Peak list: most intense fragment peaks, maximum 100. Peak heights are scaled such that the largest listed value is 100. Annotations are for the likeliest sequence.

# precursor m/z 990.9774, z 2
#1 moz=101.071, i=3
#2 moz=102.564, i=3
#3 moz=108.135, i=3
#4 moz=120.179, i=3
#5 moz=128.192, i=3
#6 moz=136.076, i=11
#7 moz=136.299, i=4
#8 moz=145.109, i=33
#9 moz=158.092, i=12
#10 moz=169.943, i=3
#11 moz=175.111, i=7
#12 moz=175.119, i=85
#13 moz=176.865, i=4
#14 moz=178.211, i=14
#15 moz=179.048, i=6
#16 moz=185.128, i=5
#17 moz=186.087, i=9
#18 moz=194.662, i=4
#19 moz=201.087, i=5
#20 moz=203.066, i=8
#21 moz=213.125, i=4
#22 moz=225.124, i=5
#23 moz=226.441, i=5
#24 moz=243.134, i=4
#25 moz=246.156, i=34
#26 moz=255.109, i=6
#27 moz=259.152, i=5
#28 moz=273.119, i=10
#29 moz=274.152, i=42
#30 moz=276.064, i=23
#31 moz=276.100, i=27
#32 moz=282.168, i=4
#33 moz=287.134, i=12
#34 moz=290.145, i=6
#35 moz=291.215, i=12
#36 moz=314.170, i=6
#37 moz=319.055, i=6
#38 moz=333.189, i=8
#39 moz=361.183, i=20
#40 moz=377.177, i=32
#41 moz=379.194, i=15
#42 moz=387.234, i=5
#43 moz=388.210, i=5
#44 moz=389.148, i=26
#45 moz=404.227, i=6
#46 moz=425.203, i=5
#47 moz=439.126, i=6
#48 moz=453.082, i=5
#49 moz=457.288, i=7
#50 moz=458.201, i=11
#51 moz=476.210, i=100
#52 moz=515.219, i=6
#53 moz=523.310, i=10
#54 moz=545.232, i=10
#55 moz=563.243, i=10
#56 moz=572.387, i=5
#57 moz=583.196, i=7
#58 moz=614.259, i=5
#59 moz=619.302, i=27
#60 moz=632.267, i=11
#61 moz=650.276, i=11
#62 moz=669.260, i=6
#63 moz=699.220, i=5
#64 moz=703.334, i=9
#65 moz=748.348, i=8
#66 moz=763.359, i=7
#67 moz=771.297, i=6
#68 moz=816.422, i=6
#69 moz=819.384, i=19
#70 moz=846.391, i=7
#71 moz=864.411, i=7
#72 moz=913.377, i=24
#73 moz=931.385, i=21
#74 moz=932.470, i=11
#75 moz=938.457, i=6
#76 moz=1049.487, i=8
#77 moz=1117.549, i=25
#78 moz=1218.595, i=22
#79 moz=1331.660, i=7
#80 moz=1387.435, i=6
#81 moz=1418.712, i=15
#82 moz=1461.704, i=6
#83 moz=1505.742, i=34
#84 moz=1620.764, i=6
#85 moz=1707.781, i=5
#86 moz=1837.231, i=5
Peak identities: {"175.119": "y(1) +R", "290.145": "y(2) +D", "377.177": "y(3) +S", "619.302": "y(5) +LE", "748.348": "y(6) +E", "819.384": "y(7) +A", "932.470": "y(8) +L", "1117.549": "y(10) +GQ", "1218.595": "y(11) +T", "1418.712": "y(13) +SL", "1505.742": "y(14) +S", "1620.764": "y(15) +N(+0.98)", "274.152": "b(1) +(+144.10)-E", "361.183": "b(2) +S", "476.210": "b(3) +N(+0.98)", "563.243": "b(4) +S", "650.276": "b(5) +S", "763.359": "b(6) +L", "864.411": "b(7) +T", "1049.487": "b(9) +GQ", "158.092": "y(1)-NH3", "273.119": "y(2)-NH3", "458.201": "b(3)-H2O", "545.232": "b(4)-H2O", "632.267": "b(5)-H2O", "846.391": "b(7)-H2O", "246.156": "a(1)", "333.189": "a(2)", "185.128": "LA internal", "186.087": "GQ internal", "201.087": "AE internal", "203.066": "SN(+0.98) internal", "225.124": "EL-H2O internal", "243.134": "EL internal", "287.134": "TGQ internal", "314.170": "LAE internal", "101.071": "Imm-Q", "145.109": "cleaved tag"}
Best hit: (+144.10)-ESN(+0.98)SSLTGQLAELESDR [firm]
Mods: an iTRAQ 4-plex tag on the N-terminus and deamidation on N3
Mass error: -0.1 ppm
Backbone bonds with an ion: 14 of 16
Taxon: Mus musculus
Measured neutral mass: 1979.940 Da
Residues the ladder does not order: G8-Q9, L13-E14

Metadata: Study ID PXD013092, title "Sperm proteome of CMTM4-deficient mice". Organism(s): Mus musculus. Sample conditions: material: sperm; itraq mix: Cmtm4 knockout and wild type. Proteolytic enzyme: trypsin. Instrument for these spectra: Q Exactive.